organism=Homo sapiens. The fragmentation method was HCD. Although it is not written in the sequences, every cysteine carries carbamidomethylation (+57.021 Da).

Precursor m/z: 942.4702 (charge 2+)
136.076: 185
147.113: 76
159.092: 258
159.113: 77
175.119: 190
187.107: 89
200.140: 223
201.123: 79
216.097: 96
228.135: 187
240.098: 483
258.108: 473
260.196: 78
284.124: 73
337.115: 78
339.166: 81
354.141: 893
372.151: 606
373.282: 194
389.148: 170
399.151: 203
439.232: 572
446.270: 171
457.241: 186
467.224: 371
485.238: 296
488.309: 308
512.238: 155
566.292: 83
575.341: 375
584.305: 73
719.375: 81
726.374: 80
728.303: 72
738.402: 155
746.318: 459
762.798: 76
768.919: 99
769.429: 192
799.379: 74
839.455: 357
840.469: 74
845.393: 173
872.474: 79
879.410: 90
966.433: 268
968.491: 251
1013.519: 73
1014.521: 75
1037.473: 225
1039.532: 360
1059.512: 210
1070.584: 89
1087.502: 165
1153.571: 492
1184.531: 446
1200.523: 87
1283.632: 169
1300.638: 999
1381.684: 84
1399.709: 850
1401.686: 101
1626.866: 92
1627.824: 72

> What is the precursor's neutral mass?
1882.926 Da, found by subtracting 1.00728 from the m/z and multiplying the difference by 2.

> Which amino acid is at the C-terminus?
K, lysine.

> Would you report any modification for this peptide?
Yes, it is modified: deamidation on N13.

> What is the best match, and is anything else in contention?
EQNIVFNAETYSN[Deamidated]LIK
Chance of being right: 99%

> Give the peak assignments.
147.113 = y1; 260.196 = y2; 373.282 = y3; 488.309 = y4; 575.341 = y5; 738.402 = y6; 839.455 = y7; 968.491 = y8; 1039.532 = y9; 1153.571 = y10; 1300.638 = y11; 1399.709 = y12; 258.108 = b2; 372.151 = b3; 485.238 = b4; 584.305 = b5; 1283.632 = y11-NH3; 1381.684 = y12-H2O; 240.098 = b2-H2O; 354.141 = b3-H2O; 467.224 = b4-H2O; 566.292 = b5-H2O; 457.241 = a4; 200.140 = internal NI-CO; 228.135 = internal NI; 136.076 = imm Y